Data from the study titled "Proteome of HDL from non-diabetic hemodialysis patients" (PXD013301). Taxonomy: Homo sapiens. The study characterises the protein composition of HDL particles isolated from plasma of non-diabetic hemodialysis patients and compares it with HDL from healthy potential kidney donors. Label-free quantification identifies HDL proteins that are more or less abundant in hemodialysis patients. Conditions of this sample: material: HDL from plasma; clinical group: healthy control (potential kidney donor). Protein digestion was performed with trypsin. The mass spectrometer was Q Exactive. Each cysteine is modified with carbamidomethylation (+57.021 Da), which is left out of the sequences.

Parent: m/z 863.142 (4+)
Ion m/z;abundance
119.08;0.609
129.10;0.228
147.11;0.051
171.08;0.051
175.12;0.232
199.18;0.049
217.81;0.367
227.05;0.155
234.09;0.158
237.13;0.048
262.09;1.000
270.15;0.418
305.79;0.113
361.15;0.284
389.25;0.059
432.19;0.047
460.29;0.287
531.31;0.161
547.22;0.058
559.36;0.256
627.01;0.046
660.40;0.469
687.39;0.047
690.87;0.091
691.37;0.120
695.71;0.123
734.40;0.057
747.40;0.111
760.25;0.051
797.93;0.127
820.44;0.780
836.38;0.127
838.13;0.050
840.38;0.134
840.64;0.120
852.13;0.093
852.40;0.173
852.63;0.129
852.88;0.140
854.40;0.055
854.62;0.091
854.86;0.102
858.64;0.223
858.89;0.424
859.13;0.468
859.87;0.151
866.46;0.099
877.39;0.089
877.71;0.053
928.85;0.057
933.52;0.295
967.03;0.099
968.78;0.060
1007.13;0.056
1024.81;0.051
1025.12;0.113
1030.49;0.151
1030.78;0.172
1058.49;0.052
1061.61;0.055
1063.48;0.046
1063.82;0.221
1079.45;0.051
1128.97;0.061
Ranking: {"TCVADESAENCDKSLHTLFGDKLCTVATLR and a calcium ion in place of two protons (+37.947 Da), position not fixed by the fragments": "probable, 90%"}
Protein match: Albumin (ALB, P02768); Position in protein: 76-105
Peak assignments: 175.12: y1; 389.25: y3; 460.29: y4; 559.36: y5; 660.40: y6; 820.44: y7; 933.52: y8; 1061.61: y9; 531.31: y9(2+); 690.87: y12(2+); 747.40: y13(2+); 797.93: y14(2+); 866.46: y15(2+); 687.39: y18(3+); 1063.48: y28(3+); 262.09: b2; 361.15: b3; 432.19: b4; 547.22: b5; 877.39: b23(3+); 234.09: a2; 858.64: precursor-H2O(4+); 858.89: precursor-NH3(4+); 691.37: y12(2+)+i; 859.13: precursor-NH3(4+)+i